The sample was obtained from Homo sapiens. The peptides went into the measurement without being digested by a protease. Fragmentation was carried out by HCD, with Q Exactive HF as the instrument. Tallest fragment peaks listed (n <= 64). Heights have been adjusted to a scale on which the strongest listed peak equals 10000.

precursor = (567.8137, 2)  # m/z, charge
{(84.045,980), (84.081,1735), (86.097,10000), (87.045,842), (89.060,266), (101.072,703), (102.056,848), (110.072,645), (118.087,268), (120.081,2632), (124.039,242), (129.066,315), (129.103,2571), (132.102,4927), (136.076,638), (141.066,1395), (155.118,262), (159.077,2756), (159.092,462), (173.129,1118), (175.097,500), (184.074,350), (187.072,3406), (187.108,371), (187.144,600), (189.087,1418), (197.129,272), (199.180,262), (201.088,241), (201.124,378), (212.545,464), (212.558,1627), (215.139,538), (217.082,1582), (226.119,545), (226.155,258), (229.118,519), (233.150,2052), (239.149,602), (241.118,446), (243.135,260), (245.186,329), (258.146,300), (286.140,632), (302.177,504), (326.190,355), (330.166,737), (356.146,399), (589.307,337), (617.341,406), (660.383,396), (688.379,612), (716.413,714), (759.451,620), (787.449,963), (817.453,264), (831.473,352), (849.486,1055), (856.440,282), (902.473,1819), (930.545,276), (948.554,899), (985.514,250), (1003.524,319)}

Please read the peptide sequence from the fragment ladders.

The precursor, m/z 567.8137 with charge state 2+, has neutral mass 1133.613 Da.

Series: y; read from: C-terminus; start: water plus a proton (19.018):
y1 132.102: +113.084 = L/I
y2 233.150: +101.048 = T
y? 849.486: +616.336 = a gap (residues unknown)
y? 948.554: +99.068 = V
Interval from the last y ion to the full peptide (MH+): 186.07 = possibly W, or A + D, or E + G (order not shown)

b series, N-terminal end first, starting from the mass of a proton (1.007):
b? 187.072: +186.065 = possibly W, or A + D, or E + G (order not shown)
b? 286.140: +99.068 = V
b? 589.307: +303.167 = possibly F + R (order not shown)
b? 688.379: +99.072 = V
b? 787.449: +99.070 = V
b? 902.473: +115.024 = D
b? 1003.524: +101.051 = T
Gap between the last b ion and the whole peptide (MH+, less water): 113.09 = L/I

What the steps support is <186.065>V<303.167>VVDTL; they leave the rest open. Leu and Ile weigh the same, so both are written L.

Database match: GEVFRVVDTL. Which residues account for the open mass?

186.065 = GE (calculated 186.064)
303.167 = FR (calculated 303.170)
Calculated mass 1133.608 Da; observed 1133.613 Da.

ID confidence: very strong, 99%
Assigned peaks: 84.045: imm(E-H2O), 86.097: imm(L/I), 102.056: imm(E), 120.081: imm(F), 132.102: y1, 159.077: a2, 187.072: b2, 189.087: DT-CO internal, 201.124: EV-CO internal, 215.139: y2-H2O, 217.082: DT internal, 229.118: EV internal, 233.150: y2, 258.146: a3, 286.140: b3, 330.166: y3-H2O, 589.307: b5, 660.383: a6, 688.379: b6, 759.451: a7, 787.449: b7, 831.473: y7-H2O, 849.486: y7, 902.473: b8, 930.545: y8-H2O, 948.554: y8, 985.514: b9-H2O, 1003.524: b9